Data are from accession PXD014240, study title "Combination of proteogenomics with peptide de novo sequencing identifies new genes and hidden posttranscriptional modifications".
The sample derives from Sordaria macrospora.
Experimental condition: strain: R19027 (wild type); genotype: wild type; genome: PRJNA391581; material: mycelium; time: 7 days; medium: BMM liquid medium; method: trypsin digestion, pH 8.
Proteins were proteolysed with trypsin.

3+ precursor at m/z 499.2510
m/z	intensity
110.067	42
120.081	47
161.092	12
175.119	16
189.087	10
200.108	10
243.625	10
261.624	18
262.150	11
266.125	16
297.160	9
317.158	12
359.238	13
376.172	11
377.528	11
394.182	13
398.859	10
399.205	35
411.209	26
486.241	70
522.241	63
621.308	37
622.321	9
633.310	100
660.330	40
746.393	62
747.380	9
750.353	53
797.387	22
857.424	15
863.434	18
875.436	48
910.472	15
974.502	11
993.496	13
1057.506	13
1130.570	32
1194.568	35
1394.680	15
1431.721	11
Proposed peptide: HQQQVELFSHSR
P(correct): 99%
Mods: none | Precursor error: -1.1 ppm | Bonds covered: 10 of 11 | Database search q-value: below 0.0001 | Protein: NDT80 domain-containing protein (SMACR_01666, A0A8S9A2E5) | Protein positions: 432-443 | Taxon: Sordaria macrospora | Order not shown by the fragments: H1-Q2
What each peak is: {"120.08": "F immonium", "175.12": "y1", "200.11": "y3++", "243.63": "y4++", "261.62": "b4++", "262.15": "y2", "266.13": "b2", "317.16": "y5++", "376.17": "b3-H2O", "394.18": "b3", "399.21": "y3", "486.24": "y4", "522.24": "b4", "621.31": "b5", "633.31": "y5", "746.39": "y6", "750.35": "b6", "857.42": "y7-H2O", "863.43": "b7", "875.44": "y7", "974.50": "y8"}
Another precursor seems to contribute: TSLHM[Oxidation]IHGEDIAR [z=3] - b2 189.09, y3 359.24, y6 660.33, y7 797.39, y8 910.47, y9 1057.51, y10 1194.57, y12 1394.68